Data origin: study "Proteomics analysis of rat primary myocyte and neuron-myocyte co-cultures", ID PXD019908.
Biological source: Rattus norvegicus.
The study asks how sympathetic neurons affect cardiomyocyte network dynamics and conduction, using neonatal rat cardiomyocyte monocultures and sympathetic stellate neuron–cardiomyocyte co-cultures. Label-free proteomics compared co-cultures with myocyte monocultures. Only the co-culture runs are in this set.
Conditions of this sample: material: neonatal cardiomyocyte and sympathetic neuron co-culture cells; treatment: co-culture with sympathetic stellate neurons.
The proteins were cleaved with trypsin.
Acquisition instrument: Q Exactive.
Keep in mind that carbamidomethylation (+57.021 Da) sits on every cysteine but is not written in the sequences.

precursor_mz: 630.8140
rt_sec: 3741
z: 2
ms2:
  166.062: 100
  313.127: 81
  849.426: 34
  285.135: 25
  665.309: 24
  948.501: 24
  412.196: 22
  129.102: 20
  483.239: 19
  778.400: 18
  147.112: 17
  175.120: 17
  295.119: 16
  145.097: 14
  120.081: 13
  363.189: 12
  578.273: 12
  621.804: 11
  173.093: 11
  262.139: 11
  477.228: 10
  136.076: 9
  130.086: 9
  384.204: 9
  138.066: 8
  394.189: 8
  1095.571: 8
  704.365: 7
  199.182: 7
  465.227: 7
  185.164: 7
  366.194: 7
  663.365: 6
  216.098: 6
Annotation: y1+ at 147.112 | y2+ at 262.139 | y3+ at 363.189 | y4+ at 477.228 | y5+ at 578.273 | y6+ at 665.309 | y7+ at 778.400 | y8+ at 849.426 | y9+ at 948.501 | y10+ at 1095.571 | b1+ at 166.062 | b2+ at 313.127 | b3+ at 412.196 | b4+ at 483.239 | y1-H2O+ at 129.102 | y1-NH3+ at 130.086 | b2-H2O+ at 295.119 | b3-H2O+ at 394.189 | b4-H2O+ at 465.227 | a1+ at 138.066 | a2+ at 285.135 | a3+ at 384.204 | prec-H2O++ at 621.804 | TN internal at 216.098 | immonium F at 120.081
Likeliest peptide: [Formyl]-HFVALSTNTDK
Confidence: 0.90
Modified residues: formylation on the N-terminus
Formula: C55H85N15O19
Bond coverage: 10 of 10
Taxon: Rattus norvegicus